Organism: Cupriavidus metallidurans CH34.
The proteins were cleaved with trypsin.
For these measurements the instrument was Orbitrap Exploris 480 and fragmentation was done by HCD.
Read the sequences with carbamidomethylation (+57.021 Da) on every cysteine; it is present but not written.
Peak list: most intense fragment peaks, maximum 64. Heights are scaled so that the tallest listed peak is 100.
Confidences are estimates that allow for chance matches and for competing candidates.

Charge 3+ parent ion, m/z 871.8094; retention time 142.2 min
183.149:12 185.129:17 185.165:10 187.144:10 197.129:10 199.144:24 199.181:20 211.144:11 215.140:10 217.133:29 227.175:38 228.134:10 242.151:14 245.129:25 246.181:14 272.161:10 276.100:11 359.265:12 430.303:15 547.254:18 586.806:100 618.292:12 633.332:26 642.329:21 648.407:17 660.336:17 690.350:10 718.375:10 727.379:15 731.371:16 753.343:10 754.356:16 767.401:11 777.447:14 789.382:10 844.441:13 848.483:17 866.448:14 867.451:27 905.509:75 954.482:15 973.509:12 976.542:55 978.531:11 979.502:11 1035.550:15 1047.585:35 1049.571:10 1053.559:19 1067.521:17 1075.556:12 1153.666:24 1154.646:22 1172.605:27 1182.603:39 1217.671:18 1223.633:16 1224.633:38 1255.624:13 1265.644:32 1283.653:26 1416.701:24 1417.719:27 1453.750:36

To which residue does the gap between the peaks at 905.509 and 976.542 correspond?
A gap of 71.033 fits alanine (A), residue mass 71.037.

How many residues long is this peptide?
It has 26 residues.

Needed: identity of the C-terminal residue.
Lysine, i.e. K.

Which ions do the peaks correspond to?
185.13 -> int. LA, 187.14 -> int. TI-28, 197.13 -> int. TI-18, 199.14 -> b2, 215.14 -> int. TI, 242.15 -> int. GLA, 246.18 -> y2, 272.16 -> int. TLG, 359.27 -> y3, 430.30 -> y4, 633.33 -> b12-18(2+), 642.33 -> b12(2+), 648.41 -> y6, 718.38 -> b14-18(2+), 727.38 -> b14(2+), 777.45 -> y7, 848.48 -> y8, 867.45 -> b8, 905.51 -> y9, 954.48 -> b9, 976.54 -> y10, 1035.55 -> b10-18, 1047.59 -> y11, 1053.56 -> b10, 1182.60 -> b11, 1217.67 -> y13, 1265.64 -> b12-18, 1283.65 -> b12, 1453.75 -> b14

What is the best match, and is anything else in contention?
VVSTITHESVETLGLAAGAEAFALVK
Conf.: 0.99
Could also be: none found